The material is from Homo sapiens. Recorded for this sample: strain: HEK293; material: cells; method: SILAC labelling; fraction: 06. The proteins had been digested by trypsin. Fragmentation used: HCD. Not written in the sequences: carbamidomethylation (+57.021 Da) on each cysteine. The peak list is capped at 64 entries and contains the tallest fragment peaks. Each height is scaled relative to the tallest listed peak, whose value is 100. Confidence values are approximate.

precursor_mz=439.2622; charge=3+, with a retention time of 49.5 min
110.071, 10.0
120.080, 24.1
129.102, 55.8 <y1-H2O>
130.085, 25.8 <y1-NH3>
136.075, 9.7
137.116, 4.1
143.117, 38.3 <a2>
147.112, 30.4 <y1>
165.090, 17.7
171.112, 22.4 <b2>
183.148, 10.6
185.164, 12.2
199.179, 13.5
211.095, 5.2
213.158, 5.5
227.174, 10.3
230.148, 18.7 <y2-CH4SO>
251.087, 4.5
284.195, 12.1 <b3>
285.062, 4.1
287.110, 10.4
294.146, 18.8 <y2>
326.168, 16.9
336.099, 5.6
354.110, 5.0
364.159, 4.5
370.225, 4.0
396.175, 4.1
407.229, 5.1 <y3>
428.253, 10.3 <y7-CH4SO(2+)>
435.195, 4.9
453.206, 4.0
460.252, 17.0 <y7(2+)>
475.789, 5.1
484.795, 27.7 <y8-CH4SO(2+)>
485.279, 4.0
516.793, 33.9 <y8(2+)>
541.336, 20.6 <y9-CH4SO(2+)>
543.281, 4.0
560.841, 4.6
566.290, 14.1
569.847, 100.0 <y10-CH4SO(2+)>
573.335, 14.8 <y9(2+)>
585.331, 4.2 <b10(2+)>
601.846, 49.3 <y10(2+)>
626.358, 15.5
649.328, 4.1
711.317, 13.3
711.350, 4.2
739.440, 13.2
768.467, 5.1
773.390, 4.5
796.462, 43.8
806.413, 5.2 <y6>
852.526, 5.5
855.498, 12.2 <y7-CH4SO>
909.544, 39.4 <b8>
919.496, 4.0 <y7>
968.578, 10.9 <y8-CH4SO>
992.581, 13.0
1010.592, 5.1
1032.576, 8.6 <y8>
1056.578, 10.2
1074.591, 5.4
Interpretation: LGIILRNELM(ox)K
Certainty: confident
Mods: oxidation on M10
Calculated monoisotopic mass: 1314.7693 Da
Error: -3.5 ppm
Backbone bonds with an ion: 8 of 10
Protein: Ornithine aminotransferase, mitochondrial (OAT, P04181)
Order taken from the database: R6-E8